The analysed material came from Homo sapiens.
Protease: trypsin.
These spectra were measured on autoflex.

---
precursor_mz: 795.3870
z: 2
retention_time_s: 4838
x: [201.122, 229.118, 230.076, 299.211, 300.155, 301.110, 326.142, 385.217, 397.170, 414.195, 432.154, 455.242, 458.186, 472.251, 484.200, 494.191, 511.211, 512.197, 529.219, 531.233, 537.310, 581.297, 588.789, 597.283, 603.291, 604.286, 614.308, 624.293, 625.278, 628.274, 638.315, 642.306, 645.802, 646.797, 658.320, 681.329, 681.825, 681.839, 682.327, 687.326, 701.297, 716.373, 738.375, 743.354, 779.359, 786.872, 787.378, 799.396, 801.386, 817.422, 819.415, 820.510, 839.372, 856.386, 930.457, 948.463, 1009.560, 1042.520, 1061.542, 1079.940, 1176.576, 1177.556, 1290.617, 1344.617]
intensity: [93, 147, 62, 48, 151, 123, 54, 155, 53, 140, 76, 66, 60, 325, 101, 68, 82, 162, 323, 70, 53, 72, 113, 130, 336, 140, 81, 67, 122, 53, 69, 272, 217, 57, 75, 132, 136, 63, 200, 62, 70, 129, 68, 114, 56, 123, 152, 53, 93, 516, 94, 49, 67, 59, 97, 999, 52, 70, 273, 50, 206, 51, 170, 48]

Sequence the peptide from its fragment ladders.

Precursor (2+) at m/z 795.3870: neutral mass 1588.759 Da.

y ions: C-terminus first, starting mass water plus a proton (19.018):
y ion 385.217: +366.199 = unidentified residues
y ion 472.251: +87.034 = S
y ion 603.291: +131.040 = M
y ion 716.373: +113.082 = L/I
y ion 817.422: +101.049 = T
y ion 948.463: +131.041 = M
y ion 1061.542: +113.079 = L/I
y ion 1176.576: +115.034 = D
y ion 1290.617: +114.041 = N
Step from the last y ion to MH+: 299.15 = a gap (could be L/I + W, in either order)

The b ions, taken from the N-terminus, build up from a proton (1.007):
b2 229.118: +228.111 = a gap (could be D + L/I, or E + V, or M + P, in either order)
b3 300.155: +71.037 = A
b4 414.195: +114.040 = N
b5 529.219: +115.024 = D
b6 642.306: +113.087 = L/I

These steps get as far as [228.111 Da]ANDLMTLMS[366.199 Da], leaving the gaps open. L = Leu or Ile.

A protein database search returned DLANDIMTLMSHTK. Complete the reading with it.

DL weighs 228.111, for the gap of 228.111.
HTK weighs 366.202, for the gap of 366.199.
Peptide mass: 1588.759 Da (calculated).

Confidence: 0.99
Annotated peaks: 201.122: a2 | 229.118: b2 | 230.076: ND internal | 300.155: b3 | 326.142: SHT internal | 385.217: y3 | 397.170: b4-NH3 | 414.195: b4 | 472.251: y4 | 511.211: b5-H2O | 512.197: b5-NH3 | 529.219: b5 | 588.789: y10^2 | 603.291: y5 | 614.308: a6 | 624.293: b6-H2O | 625.278: b6-NH3 | 642.306: b6 | 645.802: y11^2 | 681.329: y12^2 | 681.825: y12^2+i | 682.327: y12^2+2i | 716.373: y6 | 786.872: precursor-NH3^2 | 787.378: precursor-NH3^2+i | 817.422: y7 | 856.386: b8-H2O | 930.457: y8-H2O | 948.463: y8 | 1061.542: y9 | 1176.576: y10 | 1290.617: y11 | 1344.617: y12-NH3